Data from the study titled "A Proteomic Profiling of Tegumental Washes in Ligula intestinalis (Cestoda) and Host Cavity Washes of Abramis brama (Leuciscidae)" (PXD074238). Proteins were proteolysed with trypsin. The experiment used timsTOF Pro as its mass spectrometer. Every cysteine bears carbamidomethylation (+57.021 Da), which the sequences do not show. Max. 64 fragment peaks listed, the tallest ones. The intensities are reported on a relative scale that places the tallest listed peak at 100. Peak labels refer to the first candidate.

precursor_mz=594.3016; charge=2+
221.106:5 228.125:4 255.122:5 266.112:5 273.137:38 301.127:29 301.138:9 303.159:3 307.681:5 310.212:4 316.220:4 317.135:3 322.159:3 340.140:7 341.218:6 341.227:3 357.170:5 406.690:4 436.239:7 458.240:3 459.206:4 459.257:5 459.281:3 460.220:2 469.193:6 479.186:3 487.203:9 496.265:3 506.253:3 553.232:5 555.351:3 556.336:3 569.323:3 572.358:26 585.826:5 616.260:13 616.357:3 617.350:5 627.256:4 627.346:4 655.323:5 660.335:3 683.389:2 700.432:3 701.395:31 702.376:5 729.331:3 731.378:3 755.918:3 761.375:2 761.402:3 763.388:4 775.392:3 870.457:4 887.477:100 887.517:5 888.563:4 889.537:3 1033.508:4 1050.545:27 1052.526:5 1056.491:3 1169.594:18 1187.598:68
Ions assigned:
- y6, 572.358
- y7 +E, 701.395
- y8 +W, 887.477
- y9 +Y, 1050.545
- b2 +HY, 301.127
- b3 +W, 487.203
- b4 +E, 616.260
- b5 +I, 729.331
- y7-H2O, 683.389
- y8-NH3, 870.457
- y9-NH3, 1033.508
- b3-H2O, 469.193
- a2, 273.137
- a3, 459.206
- precursor, 1187.598
- int(IGVA), 341.218
Putative peptide: HYWEIGVAGR
Estimated confidence: high
Elemental formula: C55H78N16O14; Calculated mass: 1186.5883 Da; Precursor mass error: +0.3 ppm; Bond coverage: 5 of 9; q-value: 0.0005; Residues the ladder does not order: G6-R10